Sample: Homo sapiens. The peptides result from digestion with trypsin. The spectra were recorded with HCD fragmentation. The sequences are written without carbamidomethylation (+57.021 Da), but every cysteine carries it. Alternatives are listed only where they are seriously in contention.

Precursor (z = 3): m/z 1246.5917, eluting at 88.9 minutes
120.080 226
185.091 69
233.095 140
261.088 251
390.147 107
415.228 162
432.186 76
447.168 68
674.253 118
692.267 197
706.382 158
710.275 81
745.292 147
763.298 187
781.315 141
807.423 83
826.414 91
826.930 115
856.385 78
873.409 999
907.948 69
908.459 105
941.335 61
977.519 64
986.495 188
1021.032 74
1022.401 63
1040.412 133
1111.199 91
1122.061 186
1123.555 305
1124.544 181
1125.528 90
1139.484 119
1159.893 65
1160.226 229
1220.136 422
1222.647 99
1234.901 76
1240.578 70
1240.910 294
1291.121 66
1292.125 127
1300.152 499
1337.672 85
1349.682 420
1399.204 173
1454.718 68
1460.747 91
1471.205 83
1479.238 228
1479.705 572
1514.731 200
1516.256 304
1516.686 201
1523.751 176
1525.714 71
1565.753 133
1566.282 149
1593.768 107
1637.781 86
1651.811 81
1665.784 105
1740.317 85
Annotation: 120.080 (immonium F); 233.095 (a2+); 261.088 (b2+); 390.147 (b3-H2O+); 415.228 (y4+); 432.186 (internal-TACV); 447.168 (b4-H2O+); 692.267 (b7-H2O+); 710.275 (b7+); 763.298 (b8-H2O+); 781.315 (b8+); 826.414 (y15++); 856.385 (y8-NH3+); 873.409 (y8+); 907.948 (y16++); 941.335 (b9+); 986.495 (y9+); 1021.032 (y18++); 1022.401 (b10-H2O+); 1040.412 (b10+); 1122.061 (y20++); 1123.555 (y10+); 1139.484 (b11+); 1159.893 (y32+++); 1160.226 (y32+++ 13C); 1220.136 (y22++); 1240.578 (precursor-H2O+++); 1240.910 (precursor-NH3+++); 1291.121 (y23-H2O++); 1300.152 (y23++); 1337.672 (y12+); 1349.682 (y24++); 1399.204 (y25++); 1479.238 (y26++); 1514.731 (y27++); 1523.751 (y14+); 1593.768 (y29++); 1651.811 (y15+); 1665.784 (y31++)
Leading candidate: EMFGSGTACVVCPVSDILYKGETIHIPTMENGPK [secure]
Matched intensity: 68%
Precursor neutral mass: 3736.753 Da
Order not shown by the fragments: E1-M2, G4-S5, G6-T7, P13-V14, S15-D16, G21-E22, T23-I24, P27-E30, N31-K34